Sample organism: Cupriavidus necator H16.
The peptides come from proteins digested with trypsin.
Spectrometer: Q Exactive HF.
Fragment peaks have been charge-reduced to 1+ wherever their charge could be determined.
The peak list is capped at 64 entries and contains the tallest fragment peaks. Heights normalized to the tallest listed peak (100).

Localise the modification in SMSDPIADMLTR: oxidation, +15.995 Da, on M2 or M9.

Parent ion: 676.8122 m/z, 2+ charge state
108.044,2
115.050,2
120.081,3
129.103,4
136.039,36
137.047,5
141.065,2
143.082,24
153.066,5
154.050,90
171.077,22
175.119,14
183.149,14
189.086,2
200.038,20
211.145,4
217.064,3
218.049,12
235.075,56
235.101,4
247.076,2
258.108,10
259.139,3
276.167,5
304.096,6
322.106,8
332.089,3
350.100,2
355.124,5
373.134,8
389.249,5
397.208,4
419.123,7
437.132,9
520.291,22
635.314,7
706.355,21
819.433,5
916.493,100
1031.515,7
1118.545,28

The position is M2, as in SM[Oxidation]SDPIADMLTR. Judged by b2 at 235.075, y8 at 916.493 and y10 at 1118.545, the fit is to M2 and not to M9.

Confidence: 99%
Assignments: y1 175.119; y2 276.167; y3 389.249; y4 520.291; y5 635.314; y6 706.355; y7 819.433; y8 916.493; y9 1031.515; y10 1118.545; b2 235.075; b3 322.106; b4 437.132; y2-NH3 259.139; b2-CH4SO 171.077; b2-H2O 217.064; b3-CH4SO 258.108; b3-H2O 304.096; b4-CH4SO 373.134; b4-H2O 419.123; PI-CO internal 183.149; PI internal 211.145; DM internal 247.076; M[Oxidation]SD-H2O internal 332.089; M[Oxidation]SD internal 350.100; DPIA internal 397.208